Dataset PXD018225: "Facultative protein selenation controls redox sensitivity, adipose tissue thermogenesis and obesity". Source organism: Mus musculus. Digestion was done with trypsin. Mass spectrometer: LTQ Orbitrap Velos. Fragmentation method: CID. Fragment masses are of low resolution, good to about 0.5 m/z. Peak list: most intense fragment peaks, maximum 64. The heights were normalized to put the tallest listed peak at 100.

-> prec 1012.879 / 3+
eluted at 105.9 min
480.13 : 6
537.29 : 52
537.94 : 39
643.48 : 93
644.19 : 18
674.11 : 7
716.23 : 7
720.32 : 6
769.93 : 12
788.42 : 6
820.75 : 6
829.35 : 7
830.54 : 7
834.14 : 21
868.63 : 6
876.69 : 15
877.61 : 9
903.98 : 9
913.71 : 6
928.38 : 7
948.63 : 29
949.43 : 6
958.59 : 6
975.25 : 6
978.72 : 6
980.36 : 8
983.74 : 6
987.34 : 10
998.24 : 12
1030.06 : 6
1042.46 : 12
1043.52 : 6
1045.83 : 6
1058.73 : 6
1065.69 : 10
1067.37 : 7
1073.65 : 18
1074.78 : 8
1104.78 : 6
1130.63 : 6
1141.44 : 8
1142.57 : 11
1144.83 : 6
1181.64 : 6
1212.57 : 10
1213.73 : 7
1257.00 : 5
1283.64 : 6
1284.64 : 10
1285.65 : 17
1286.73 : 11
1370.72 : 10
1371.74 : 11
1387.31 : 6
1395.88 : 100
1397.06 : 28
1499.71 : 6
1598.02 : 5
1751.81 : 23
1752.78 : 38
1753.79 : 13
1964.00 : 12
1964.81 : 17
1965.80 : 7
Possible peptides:
1) [+229.1629]-EK[+229.1629]LEDPDPGVQSAAVNVIC[+125.0477]ELAR (0.99)
Calculated mass: 3035.6003 Da
Protein match: AP-3 complex subunit delta-1 (Ap3d1, O54774)
Observed mass: 3035.615 Da
Order not shown by the fragments: E1-E4, P6-D7, P8-G9, V17-L21, A22-R23
Peak assignments:
480.13 : 6 unknown
537.29 : 52 b5^2
537.94 : 39 unknown
643.48 : 93 b7^2
644.19 : 18 unknown
674.11 : 7 unknown
716.23 : 7 unknown
720.32 : 6 b9^2
769.93 : 12 b10^2
788.42 : 6 unknown
820.75 : 6 unknown
829.35 : 7 unknown
830.54 : 7 unknown
834.14 : 21 b11^2
868.63 : 6 unknown
876.69 : 15 y16^2
877.61 : 9 unknown
903.98 : 9 b13-H2O^2
913.71 : 6 unknown
928.38 : 7 y7
948.63 : 29 b14^2
949.43 : 6 unknown
958.59 : 6 b4
975.25 : 6 unknown
978.72 : 6 unknown
980.36 : 8 unknown
983.74 : 6 unknown
987.34 : 10 unknown
998.24 : 12 b15^2
1030.06 : 6 unknown
1042.46 : 12 y8
1043.52 : 6 y8 13C
1045.83 : 6 unknown
1058.73 : 6 unknown
1065.69 : 10 unknown
1067.37 : 7 unknown
1073.65 : 18 b5
1074.78 : 8 b5 13C
1104.78 : 6 unknown
1130.63 : 6 unknown
1141.44 : 8 y9
1142.57 : 11 a6
1144.83 : 6 unknown
1181.64 : 6 unknown
1212.57 : 10 y10
1213.73 : 7 y10 13C
1257.00 : 5 unknown
1283.64 : 6 y11
1284.64 : 10 unknown
1285.65 : 17 b7
1286.73 : 11 b7 13C
1370.72 : 10 y12
1371.74 : 11 unknown
1387.31 : 6 b21-H2O^2
1395.88 : 100 b21^2
1397.06 : 28 unknown
1499.71 : 6 unknown
1598.02 : 5 y14
1751.81 : 23 y16
1752.78 : 38 unknown
1753.79 : 13 unknown
1964.00 : 12 y18
1964.81 : 17 y18 13C
1965.80 : 7 unknown